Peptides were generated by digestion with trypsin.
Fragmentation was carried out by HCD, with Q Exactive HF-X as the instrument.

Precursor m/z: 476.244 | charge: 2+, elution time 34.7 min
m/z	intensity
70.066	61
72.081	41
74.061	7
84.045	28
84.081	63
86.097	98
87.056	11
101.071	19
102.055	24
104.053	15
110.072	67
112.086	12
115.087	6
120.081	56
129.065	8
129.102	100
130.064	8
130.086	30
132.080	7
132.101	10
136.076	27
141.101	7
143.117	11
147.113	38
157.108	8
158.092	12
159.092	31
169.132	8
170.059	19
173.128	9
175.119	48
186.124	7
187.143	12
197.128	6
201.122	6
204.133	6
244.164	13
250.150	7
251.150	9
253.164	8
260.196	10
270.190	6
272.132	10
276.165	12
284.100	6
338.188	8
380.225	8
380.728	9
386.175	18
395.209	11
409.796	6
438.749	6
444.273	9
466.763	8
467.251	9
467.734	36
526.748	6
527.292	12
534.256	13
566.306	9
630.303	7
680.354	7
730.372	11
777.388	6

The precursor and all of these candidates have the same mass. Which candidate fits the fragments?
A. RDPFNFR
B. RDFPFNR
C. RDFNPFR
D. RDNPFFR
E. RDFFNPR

Chosen: D (RDNPFFR). Counting the matched b and y ions gives 4 for A, 3 for B, 4 for C, 6 for D and 3 for E.

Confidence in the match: strong
Peaks accounted for: 70.066 [imm P], 87.056 [imm N], 112.086 [imm R-NH3], 120.081 [imm F], 157.108 [y1-H2O], 158.092 [y1-NH3], 175.119 [y1], 272.132 [b2], 386.175 [b3], 467.734 [parent-NH3^2], 566.306 [y4], 630.303 [b5], 680.354 [y5]